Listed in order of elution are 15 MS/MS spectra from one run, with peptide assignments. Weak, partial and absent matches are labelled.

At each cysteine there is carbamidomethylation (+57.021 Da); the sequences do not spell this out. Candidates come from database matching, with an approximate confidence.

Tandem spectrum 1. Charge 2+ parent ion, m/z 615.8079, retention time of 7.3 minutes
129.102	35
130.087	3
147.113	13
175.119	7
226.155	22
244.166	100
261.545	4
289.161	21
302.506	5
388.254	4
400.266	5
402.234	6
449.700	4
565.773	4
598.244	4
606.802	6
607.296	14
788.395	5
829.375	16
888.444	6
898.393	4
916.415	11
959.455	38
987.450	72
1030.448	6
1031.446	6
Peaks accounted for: y1 = 147.113 | y2 = 244.166 | y4 = 402.234 | b7 = 829.375 | b8 = 916.415 | b9 = 987.450 | y1-H2O = 129.102 | y1-NH3 = 130.087 | y2-H2O = 226.155 | b8-H2O = 898.393 | b8-H2O²⁺ = 449.700 | a9 = 959.455 | precursor-H2O²⁺ = 606.802 | precursor-NH3²⁺ = 607.296
Sequences that fit:
#1 RVNENSESAPK (0.90)
Protein: ATP synthase subunit d, mitochondrial (100120253, A0A7M6UVL4)
Location: 40-50
Neutral mass: 1229.601 Da
Stretches of unproven order: R1-E7

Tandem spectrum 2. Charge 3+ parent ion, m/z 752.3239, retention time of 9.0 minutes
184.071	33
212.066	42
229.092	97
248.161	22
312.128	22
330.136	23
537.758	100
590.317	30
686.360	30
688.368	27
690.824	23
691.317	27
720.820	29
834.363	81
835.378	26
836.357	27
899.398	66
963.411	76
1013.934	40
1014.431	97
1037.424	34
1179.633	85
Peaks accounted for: y2 = 248.161 | y8 = 836.357 | y10 = 1037.424 | y13²⁺ = 690.824 | y16²⁺ = 834.363 | y18²⁺ = 963.411 | y19²⁺ = 1013.934 | b2 = 229.092 | b3 = 330.136 | b2-NH3 = 212.066 | b3-H2O = 312.128
Sequences that fit:
#1 NNTEETGENKTNSGDSEAETK (0.90)
Neutral mass: 2253.950 Da
Stretches of unproven order: T6-E8, N9-T11, N12-S13, G14-E19, T20-K21

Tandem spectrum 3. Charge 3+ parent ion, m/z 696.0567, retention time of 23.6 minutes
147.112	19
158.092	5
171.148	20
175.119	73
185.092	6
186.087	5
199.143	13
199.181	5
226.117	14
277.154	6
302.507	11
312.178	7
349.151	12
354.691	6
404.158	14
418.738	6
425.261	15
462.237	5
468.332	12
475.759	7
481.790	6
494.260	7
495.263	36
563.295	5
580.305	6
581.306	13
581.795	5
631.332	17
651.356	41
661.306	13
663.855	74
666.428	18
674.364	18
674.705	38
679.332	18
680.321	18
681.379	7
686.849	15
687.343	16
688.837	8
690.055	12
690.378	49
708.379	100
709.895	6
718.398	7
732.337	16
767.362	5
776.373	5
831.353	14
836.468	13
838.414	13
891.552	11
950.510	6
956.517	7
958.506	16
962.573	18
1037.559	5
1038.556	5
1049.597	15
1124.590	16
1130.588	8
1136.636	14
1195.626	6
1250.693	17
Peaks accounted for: y1 = 175.119 | y2 = 312.178 | y3 = 425.261 | y5 = 651.356 | y6 = 708.379 | y6²⁺ = 354.691 | y7 = 836.468 | y7²⁺ = 418.738 | y8 = 950.510 | y8²⁺ = 475.759 | y9 = 1037.559 | y10 = 1124.590 | y11 = 1195.626 | b2 = 199.143 | b4 = 468.332 | b6 = 666.428 | b8 = 891.552 | b9 = 962.573 | b9²⁺ = 481.790 | b10 = 1049.597 | b11 = 1136.636 | b12 = 1250.693 | b14²⁺ = 718.398 | b18²⁺ = 956.517 | y1-NH3 = 158.092 | b13-NH3²⁺ = 681.379 | b14-NH3²⁺ = 709.895 | a2 = 171.148 | precursor-H2O³⁺ = 690.055 | precursor-NH3³⁺ = 690.378 | internal PQ = 226.117 | y9 13C = 1038.556
Sequences that fit:
#1 VVLRPTPQASSNKGPELHR (0.99)
Neutral mass: 2085.148 Da
Stretches of unproven order: L3-R4, P5-T6, P7-Q8, P15-E16

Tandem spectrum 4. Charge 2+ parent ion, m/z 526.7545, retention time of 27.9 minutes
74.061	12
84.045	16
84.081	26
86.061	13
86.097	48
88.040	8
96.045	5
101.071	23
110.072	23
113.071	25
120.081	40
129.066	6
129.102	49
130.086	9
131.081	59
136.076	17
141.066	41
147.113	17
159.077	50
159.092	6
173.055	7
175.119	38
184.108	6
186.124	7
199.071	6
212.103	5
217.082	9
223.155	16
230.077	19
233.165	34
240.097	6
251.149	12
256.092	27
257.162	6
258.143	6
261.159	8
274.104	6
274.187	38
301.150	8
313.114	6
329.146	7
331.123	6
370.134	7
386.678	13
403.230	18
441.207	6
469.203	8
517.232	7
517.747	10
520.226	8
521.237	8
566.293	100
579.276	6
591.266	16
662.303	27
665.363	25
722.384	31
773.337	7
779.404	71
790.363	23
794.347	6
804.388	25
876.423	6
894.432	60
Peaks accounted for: y1 = 175.119 | y2 = 274.187 | y3 = 403.230 | y4 = 566.293 | y5 = 665.363 | y6 = 722.384 | y7 = 779.404 | y8 = 894.432 | b2 = 159.077 | b3 = 274.104 | b4 = 331.123 | y2-NH3 = 257.162 | y8-H2O = 876.423 | b2-H2O = 141.066 | b3-H2O = 256.092 | b4-H2O = 313.114 | b5-H2O = 370.134 | b6-H2O = 469.203 | a2 = 131.081 | precursor-H2O²⁺ = 517.747 | internal DG = 173.055 | internal TD-H2O = 199.071 | internal TD = 217.082 | internal DGG = 230.077 | internal DGGV = 329.146 | immonium T = 74.061 | immonium E-H2O = 84.045 | immonium D = 88.040 | immonium Y = 136.076
Sequences that fit:
#1 GTDGGVYEVR (0.99)
Neutral mass: 1051.494 Da
Stretches of unproven order: G1-T2
Probable second peptide in the scan: FLQAANACR, 2+, precursor 525.76. Ions: b2 = 261.159 | y4 = 520.226 | y5 = 591.266 | y6 = 662.303 | y7 = 790.363

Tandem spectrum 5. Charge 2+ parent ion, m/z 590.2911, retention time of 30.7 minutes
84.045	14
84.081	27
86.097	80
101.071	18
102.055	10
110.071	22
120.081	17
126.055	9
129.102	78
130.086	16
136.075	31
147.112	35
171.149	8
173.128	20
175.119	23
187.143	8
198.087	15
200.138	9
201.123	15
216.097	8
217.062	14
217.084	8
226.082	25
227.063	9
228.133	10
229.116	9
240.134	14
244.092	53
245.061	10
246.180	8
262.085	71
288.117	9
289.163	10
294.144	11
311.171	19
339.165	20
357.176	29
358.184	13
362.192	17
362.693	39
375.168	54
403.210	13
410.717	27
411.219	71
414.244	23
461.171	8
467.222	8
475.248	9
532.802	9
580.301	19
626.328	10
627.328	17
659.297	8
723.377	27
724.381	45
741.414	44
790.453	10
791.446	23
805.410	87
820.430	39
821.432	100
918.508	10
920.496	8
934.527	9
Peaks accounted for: y1 = 147.112 | y2 = 246.180 | y7 = 805.410 | y7²⁺ = 403.210 | b2 = 262.085 | b3 = 375.168 | y1-H2O = 129.102 | y1-NH3 = 130.086 | y7-CH4SO = 741.414 | b2-CH4SO = 198.087 | b2-NH3 = 245.061 | b3-CH4SO = 311.171 | internal PM[Oxidation]SE = 461.171 | immonium E-H2O = 84.045 | immonium K-NH3 = 84.081 | immonium L/I = 86.097 | immonium E = 102.055
Sequences that fit:
#1 M[Oxidation]NLPM[Oxidation]SEVVK (0.90)
Protein: E1 ubiquitin-activating enzyme (A0A7M7T829)
Location: 1003-1012
Neutral mass: 1178.568 Da
Stretches of unproven order: M1-N2, P4-V8
Probable second peptide in the scan: QDLPPPDAAPR, 2+, precursor 588.80. Ions: y1 = 175.119 | b2 = 244.092 | b3 = 357.176 | y4 = 414.244 | y6 = 626.328 | y7 = 723.377 | y8 = 820.430

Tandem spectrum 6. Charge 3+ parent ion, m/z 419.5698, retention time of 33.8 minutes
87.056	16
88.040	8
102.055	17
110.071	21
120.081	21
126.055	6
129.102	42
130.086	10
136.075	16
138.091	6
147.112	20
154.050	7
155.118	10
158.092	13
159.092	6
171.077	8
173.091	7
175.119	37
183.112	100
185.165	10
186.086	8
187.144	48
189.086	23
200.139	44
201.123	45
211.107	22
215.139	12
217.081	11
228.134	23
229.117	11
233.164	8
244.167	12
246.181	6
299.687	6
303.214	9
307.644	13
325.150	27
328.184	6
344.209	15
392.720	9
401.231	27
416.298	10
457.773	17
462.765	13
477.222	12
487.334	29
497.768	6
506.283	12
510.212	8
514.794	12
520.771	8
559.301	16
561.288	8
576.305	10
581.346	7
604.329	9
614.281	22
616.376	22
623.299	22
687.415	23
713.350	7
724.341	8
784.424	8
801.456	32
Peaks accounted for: y1 = 175.119 | y2 = 303.214 | y3 = 416.298 | y4 = 487.334 | y5 = 616.376 | y6 = 687.415 | y6²⁺ = 344.209 | y7 = 801.456 | y7²⁺ = 401.231 | y8²⁺ = 457.773 | y9²⁺ = 514.794 | b2 = 229.117 | y1-NH3 = 158.092 | y3-NH3²⁺ = 200.139 | y5-H2O²⁺ = 299.687 | y7-NH3 = 784.424 | y7-NH3²⁺ = 392.720 | y9-NH3²⁺ = 506.283 | b2-H2O = 211.107 | b3-H2O = 325.150 | a1 = 102.055 | a2 = 201.123 | internal NA = 186.086 | internal NL = 228.134 | immonium N = 87.056
Sequences that fit:
#1 EVNLNAEALKR (0.99)
Protein: V-type proton ATPase subunit a (100116803, A0A7M7H6T3)
Location: 110-120
Neutral mass: 1255.688 Da
Stretches of unproven order: E1-V2

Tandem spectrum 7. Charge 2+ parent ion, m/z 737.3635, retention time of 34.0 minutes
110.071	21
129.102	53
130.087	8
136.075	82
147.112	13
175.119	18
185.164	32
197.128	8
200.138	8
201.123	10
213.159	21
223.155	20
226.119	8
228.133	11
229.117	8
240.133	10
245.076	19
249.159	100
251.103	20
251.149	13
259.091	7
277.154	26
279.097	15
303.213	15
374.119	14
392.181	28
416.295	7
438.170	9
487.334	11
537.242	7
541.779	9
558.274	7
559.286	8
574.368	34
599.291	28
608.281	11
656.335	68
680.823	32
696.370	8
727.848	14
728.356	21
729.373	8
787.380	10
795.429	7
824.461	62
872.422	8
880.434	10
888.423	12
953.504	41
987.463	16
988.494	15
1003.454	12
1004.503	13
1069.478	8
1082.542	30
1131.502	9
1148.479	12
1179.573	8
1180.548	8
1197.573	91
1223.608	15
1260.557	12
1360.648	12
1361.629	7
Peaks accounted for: y1 = 147.112 | y2 = 303.213 | y3 = 416.295 | y4 = 487.334 | y5 = 574.368 | y7 = 824.461 | y8 = 953.504 | y9 = 1082.542 | y9²⁺ = 541.779 | y10 = 1197.573 | y10²⁺ = 599.291 | y11 = 1360.648 | y11²⁺ = 680.823 | b2 = 277.154 | b3 = 392.181 | y1-H2O = 129.102 | y1-NH3 = 130.087 | y10-H2O = 1179.573 | y10-NH3 = 1180.548 | a2 = 249.159 | precursor-H2O²⁺ = 728.356 | internal DE = 245.076 | internal SY = 251.103 | internal EE = 259.091 | internal YD = 279.097 | internal DEE = 374.119 | immonium Y = 136.075
Sequences that fit:
#1 LYDEESYSAIRK (0.99)
Protein: Translocon-associated protein subunit delta (100115407, A0A7M7G9P2)
Location: 102-113
Neutral mass: 1472.712 Da
Stretches of unproven order: S6-Y7

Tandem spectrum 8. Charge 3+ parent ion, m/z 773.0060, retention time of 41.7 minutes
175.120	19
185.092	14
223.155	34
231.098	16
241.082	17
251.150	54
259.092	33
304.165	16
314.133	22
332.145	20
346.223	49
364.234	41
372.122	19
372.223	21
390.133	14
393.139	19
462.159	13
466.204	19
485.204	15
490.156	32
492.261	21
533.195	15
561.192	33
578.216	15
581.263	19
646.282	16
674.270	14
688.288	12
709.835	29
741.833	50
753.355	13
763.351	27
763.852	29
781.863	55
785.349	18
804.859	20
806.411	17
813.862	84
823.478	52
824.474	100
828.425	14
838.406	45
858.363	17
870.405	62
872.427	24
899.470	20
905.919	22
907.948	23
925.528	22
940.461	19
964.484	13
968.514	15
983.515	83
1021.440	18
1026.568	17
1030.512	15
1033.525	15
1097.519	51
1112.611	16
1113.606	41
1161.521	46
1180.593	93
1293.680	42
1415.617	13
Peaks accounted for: y1 = 175.120 | y11 = 1161.521 | y11²⁺ = 581.263 | y14²⁺ = 741.833 | y15²⁺ = 785.349 | y16²⁺ = 813.862 | y17²⁺ = 870.405 | y18²⁺ = 905.919 | b4 = 393.139 | b6 = 578.216 | y11-CH4SO = 1097.519 | y14-CH4SO²⁺ = 709.835 | y15-CH4SO²⁺ = 753.355 | y16-CH4SO²⁺ = 781.863 | y16-H2O²⁺ = 804.859 | y17-CH4SO²⁺ = 838.406 | b5-NH3 = 490.156 | b6-NH3 = 561.192 | b7-NH3 = 674.270
Sequences that fit:
#1 GGYDNALGSPSHPGM[Oxidation]M[Oxidation]GGPMPVR (0.35)
#2 GGYDNALGSPSHPGMM[Oxidation]GGPM[Oxidation]PVR (0.25)
#3 GGYDNALGSPSHPGM[Oxidation]MGGPM[Oxidation]PVR (0.25)
Neutral mass: 2315.996 Da
Probable second peptide in the scan: HIIPDTQEPGAPLR, 2+, precursor 772.42. Ions: b2 = 251.150 | b3 = 364.234 | y9 = 968.514 | y11 = 1180.593 | y12 = 1293.680

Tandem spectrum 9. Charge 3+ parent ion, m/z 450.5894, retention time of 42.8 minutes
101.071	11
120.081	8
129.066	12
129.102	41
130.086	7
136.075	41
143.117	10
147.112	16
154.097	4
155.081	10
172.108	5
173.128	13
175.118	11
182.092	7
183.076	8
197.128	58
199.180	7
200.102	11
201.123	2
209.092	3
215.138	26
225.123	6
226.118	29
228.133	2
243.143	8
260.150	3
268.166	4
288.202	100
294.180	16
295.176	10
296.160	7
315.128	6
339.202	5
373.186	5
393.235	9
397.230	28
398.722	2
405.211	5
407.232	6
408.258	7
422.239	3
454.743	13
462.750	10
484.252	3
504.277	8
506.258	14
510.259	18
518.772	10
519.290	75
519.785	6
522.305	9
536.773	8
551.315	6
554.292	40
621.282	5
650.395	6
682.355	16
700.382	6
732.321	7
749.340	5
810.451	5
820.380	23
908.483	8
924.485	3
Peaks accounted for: y1 = 147.112 | y2 = 294.180 | y3 = 422.239 | y4 = 519.290 | y4²⁺ = 260.150 | y5 = 682.355 | y6 = 810.451 | y7 = 924.485 | y7²⁺ = 462.750 | b2 = 200.102 | y1-H2O = 129.102 | y1-NH3 = 130.086 | y3-NH3 = 405.211 | b2-H2O = 182.092 | b2-NH3 = 183.076 | b3-H2O = 295.176 | b3-NH3 = 296.160 | b4-H2O = 408.258 | b5-H2O = 522.305 | b6-H2O = 650.395 | b7-H2O²⁺ = 407.232 | b9-H2O²⁺ = 519.785 | a1 = 101.071 | a2 = 172.108 | internal PQF = 373.186 | immonium F = 120.081 | immonium Y = 136.075
Sequences that fit:
#1 QALLNKYPQFK (0.99)
Protein: Epoxide hydrolase (EH1, B3U0E6)
Location: 107-117
Neutral mass: 1348.746 Da
Stretches of unproven order: Q1-A2

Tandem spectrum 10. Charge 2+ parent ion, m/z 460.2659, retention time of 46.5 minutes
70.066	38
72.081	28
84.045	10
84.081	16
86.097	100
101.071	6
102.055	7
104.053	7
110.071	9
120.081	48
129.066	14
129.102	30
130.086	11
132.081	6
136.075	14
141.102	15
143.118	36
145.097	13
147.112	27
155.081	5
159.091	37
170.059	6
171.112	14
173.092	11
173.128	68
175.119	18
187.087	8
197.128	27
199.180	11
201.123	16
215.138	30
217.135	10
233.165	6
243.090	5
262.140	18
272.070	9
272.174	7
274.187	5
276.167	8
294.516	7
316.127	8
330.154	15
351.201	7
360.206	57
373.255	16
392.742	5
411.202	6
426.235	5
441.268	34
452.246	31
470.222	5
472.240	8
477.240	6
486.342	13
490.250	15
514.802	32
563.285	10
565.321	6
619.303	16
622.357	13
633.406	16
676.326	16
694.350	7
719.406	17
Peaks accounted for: y1 = 147.112 | y6 = 622.357 | y7 = 719.406 | y7²⁺ = 360.206 | b2 = 201.123 | y1-H2O = 129.102 | y1-NH3 = 130.086 | y7-H2O²⁺ = 351.201 | a2 = 173.128 | internal PGTVA = 426.235 | immonium P = 70.066 | immonium V = 72.081 | immonium K-NH3 = 84.081 | immonium L/I = 86.097 | immonium F = 120.081
Sequences that fit:
#1 SLPGTVAFK (0.90)
Protein: Uncharacterized protein (A0A7M7R287)
Location: 353-361
Neutral mass: 918.517 Da
Stretches of unproven order: S1-L2, G4-F8

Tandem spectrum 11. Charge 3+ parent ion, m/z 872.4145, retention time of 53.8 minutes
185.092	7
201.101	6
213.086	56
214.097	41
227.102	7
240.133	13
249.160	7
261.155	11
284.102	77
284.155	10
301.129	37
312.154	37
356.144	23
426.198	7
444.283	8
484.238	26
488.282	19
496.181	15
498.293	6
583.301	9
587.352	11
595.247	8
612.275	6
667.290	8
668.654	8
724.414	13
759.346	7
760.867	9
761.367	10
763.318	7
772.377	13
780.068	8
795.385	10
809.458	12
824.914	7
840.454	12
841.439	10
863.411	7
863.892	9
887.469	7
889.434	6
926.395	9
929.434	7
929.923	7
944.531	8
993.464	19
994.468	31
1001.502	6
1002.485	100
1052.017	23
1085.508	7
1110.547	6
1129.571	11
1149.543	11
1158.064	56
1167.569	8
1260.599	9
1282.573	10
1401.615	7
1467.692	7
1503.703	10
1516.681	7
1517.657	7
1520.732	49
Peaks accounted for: y2 = 261.155 | y4 = 488.282 | y5 = 587.352 | y6 = 724.414 | y7 = 887.469 | y8 = 1001.502 | y9 = 1129.571 | y10 = 1260.599 | y12 = 1520.732 | y12²⁺ = 760.867 | y13²⁺ = 824.914 | y14²⁺ = 889.434 | y16²⁺ = 1002.485 | y17²⁺ = 1052.017 | y19²⁺ = 1158.064 | y19³⁺ = 772.377 | b2 = 301.129 | b5 = 612.275 | y12-NH3 = 1503.703 | y19-NH3²⁺ = 1149.543 | b2-NH3 = 284.102 | b4-NH3 = 496.181 | b5-NH3 = 595.247 | internal PD-CO = 185.092 | internal PD = 213.086 | internal PE = 227.102 | internal PDV = 312.154 | internal PEE = 356.144 | internal NPDV = 426.198 | internal PEEK = 484.238 | internal PDVPEE = 667.290 | y12²⁺ 13C = 761.367
Sequences that fit:
#1 WNPDVPEEKPYMQNYHVNLNK (0.99)
Neutral mass: 2614.222 Da
Stretches of unproven order: W1-N2, P3-D4, P6-E7, P10-Y11, N18-L19, N20-K21

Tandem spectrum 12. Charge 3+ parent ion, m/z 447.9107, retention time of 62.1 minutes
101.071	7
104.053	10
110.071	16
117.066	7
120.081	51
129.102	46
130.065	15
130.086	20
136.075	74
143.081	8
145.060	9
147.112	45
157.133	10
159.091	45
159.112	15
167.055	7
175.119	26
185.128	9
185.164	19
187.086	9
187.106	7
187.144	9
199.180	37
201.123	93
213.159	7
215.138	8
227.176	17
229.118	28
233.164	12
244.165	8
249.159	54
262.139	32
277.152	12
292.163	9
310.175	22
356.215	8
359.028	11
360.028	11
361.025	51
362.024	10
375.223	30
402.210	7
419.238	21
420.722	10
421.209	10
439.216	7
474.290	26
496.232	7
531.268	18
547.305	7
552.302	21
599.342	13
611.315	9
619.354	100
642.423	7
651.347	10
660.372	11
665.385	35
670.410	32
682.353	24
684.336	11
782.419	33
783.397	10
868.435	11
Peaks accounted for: y1 = 147.112 | y10²⁺ = 599.342 | b2 = 145.060 | y1-H2O = 129.102 | y1-NH3 = 130.086 | y4-NH3²⁺ = 201.123 | a2 = 117.066 | immonium M = 104.053 | immonium Y = 136.075
Sequences that fit:
#1 GSVKM[Oxidation]EYLASIK (0.35)
#2 something unlisted (0.65)
Neutral mass: 1340.710 Da

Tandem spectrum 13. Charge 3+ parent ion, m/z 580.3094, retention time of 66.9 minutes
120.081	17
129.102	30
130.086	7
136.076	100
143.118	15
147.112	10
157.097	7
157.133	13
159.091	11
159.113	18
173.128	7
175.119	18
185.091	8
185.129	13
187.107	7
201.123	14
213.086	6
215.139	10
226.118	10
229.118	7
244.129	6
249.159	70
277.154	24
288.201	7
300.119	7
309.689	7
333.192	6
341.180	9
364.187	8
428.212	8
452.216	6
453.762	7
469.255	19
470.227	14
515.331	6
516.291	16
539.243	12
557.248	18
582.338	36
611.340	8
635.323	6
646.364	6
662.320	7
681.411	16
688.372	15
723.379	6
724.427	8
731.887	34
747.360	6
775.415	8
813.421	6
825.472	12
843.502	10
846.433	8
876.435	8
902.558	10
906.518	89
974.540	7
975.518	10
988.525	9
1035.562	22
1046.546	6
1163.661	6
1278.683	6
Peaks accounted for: y1 = 175.119 | y3 = 469.255 | y4 = 582.338 | y5 = 681.411 | y7 = 906.518 | y7²⁺ = 453.762 | y8 = 1035.562 | y9 = 1163.661 | y10 = 1278.683 | y11²⁺ = 688.372 | y12²⁺ = 731.887 | y13²⁺ = 813.421 | b2 = 277.154 | b3 = 364.187 | y12-NH3²⁺ = 723.379 | a2 = 249.159 | internal SP-CO = 157.097 | internal SP = 185.091 | internal PD = 213.086 | internal PQ = 226.118 | internal DK = 244.129 | internal SPD = 300.119 | internal PDK = 341.180 | internal SPDK = 428.212 | internal PDKE = 470.227 | immonium F = 120.081 | immonium Y = 136.076
Sequences that fit:
#1 LYSPDKEPQVIFFR (0.99)
Protein: Thioredoxin domain-containing protein (100121961, A0A7M7G6W8)
Location: 84-97
Neutral mass: 1737.906 Da
Stretches of unproven order: P8-Q9

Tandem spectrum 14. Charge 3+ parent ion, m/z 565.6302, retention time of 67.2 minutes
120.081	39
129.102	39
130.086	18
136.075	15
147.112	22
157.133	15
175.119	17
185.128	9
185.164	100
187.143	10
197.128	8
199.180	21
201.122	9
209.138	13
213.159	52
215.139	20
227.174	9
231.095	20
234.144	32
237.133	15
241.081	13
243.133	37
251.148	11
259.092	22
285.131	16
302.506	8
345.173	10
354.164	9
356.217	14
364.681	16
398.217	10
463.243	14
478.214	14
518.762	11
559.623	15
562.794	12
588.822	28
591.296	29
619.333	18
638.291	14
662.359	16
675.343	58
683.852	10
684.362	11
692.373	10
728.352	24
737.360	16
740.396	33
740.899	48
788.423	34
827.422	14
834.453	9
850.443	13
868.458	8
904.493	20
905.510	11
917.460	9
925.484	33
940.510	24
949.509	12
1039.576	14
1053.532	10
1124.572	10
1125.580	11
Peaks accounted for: y1 = 147.112 | y2 = 234.144 | y4 = 478.214 | y5 = 591.296 | y6 = 728.352 | y6²⁺ = 364.681 | y7 = 827.422 | y8 = 940.510 | y9 = 1039.576 | y10²⁺ = 588.822 | y11²⁺ = 662.359 | b2 = 259.092 | b7 = 868.458 | y1-H2O = 129.102 | y1-NH3 = 130.086 | y3-H2O = 345.173 | b2-H2O = 241.081 | b3-H2O = 354.164 | b5-H2O = 638.291 | b6-H2O = 737.360 | b7-H2O = 850.443 | b8-H2O = 949.509 | a2 = 231.095 | precursor-H2O³⁺ = 559.623 | internal LFH = 398.217 | immonium F = 120.081
Sequences that fit:
#1 EELFHVLVHLDESK (0.99)
Protein: Apolipophorins (100120378, A0A7M7G5E8)
Location: 2420-2433
Neutral mass: 1693.869 Da
Stretches of unproven order: D11-E12
Probable second peptide in the scan: LVLEIAQHLGENTVR, 3+, precursor 564.65. Ions: y1 = 175.119 | b2 = 213.159 | y6 = 675.343 | y7 = 788.423 | y8 = 925.484 | y10 = 1124.572

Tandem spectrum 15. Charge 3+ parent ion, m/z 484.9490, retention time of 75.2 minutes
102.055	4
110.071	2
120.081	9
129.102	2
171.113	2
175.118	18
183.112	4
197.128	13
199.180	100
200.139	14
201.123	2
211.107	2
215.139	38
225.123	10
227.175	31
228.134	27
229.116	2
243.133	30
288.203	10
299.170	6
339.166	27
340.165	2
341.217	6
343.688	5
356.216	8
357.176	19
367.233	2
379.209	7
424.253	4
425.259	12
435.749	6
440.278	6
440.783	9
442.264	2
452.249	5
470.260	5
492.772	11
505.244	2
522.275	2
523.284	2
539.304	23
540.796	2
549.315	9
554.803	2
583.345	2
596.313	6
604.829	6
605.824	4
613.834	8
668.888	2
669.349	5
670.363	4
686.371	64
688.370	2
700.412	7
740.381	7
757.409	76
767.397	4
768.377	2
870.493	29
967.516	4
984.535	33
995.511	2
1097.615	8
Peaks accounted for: y1 = 175.118 | y2 = 288.203 | y3 = 425.259 | y4 = 539.304 | y5 = 686.371 | y5²⁺ = 343.688 | y6 = 757.409 | y6²⁺ = 379.209 | y7 = 870.493 | y7²⁺ = 435.749 | y8 = 984.535 | y8²⁺ = 492.772 | y9 = 1097.615 | y9²⁺ = 549.315 | y10²⁺ = 613.834 | b2 = 227.175 | b3 = 356.216 | b5 = 583.345 | y4-NH3 = 522.275 | y5-NH3 = 669.349 | y6-NH3 = 740.381 | y8-NH3 = 967.516 | y9-NH3²⁺ = 540.796 | y10-H2O²⁺ = 604.829 | a2 = 199.180 | internal LN-CO = 200.139 | internal LE-CO = 215.139 | internal LE-H2O = 225.123 | internal LN = 228.134 | internal LE = 243.133 | internal NLA = 299.170 | internal ELN-H2O = 339.166 | internal LNL = 341.217 | internal ELN = 357.176 | internal LELN = 470.260 | immonium E = 102.055 | immonium H = 110.071 | immonium F = 120.081
Sequences that fit:
#1 LLELNLAFNHLR (0.99)
Protein: Uncharacterized protein (100679541, A0A7M7GDR0)
Location: 140-151
Neutral mass: 1451.825 Da
Stretches of unproven order: none

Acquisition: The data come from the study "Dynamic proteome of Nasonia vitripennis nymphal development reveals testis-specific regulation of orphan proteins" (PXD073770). Material from Nasonia vitripennis was analysed. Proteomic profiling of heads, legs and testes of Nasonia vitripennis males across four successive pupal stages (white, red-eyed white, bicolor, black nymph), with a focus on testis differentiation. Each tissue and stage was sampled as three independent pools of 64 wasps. For digestion, trypsin was used. Acquisition was done on Q Exactive HF.